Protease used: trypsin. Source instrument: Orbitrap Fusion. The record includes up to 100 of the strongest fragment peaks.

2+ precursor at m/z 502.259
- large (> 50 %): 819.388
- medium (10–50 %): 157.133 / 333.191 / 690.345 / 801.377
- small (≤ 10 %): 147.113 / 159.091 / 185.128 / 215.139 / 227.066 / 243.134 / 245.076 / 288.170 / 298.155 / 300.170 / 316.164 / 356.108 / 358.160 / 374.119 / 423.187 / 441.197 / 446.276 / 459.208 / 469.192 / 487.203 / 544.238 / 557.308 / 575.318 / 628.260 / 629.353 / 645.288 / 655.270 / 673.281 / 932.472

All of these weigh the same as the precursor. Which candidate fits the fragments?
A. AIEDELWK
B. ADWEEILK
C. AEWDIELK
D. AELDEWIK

AIEDELWK, candidate A.

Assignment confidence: confident
What each peak is:
147.113,y1
157.133,a2
159.091,immonium W
185.128,b2
215.139,IE-CO internal
227.066,ED-H2O internal
243.134,IE internal
245.076,ED internal
300.170,LW internal
316.164,y2-NH3
333.191,y2
356.108,EDE-H2O internal
358.160,IED internal
374.119,EDE internal
446.276,y3
487.203,IEDE internal
544.238,DELW internal
557.308,y4-H2O
575.318,y4
690.345,y5
801.377,y6-H2O
819.388,y6
932.472,y7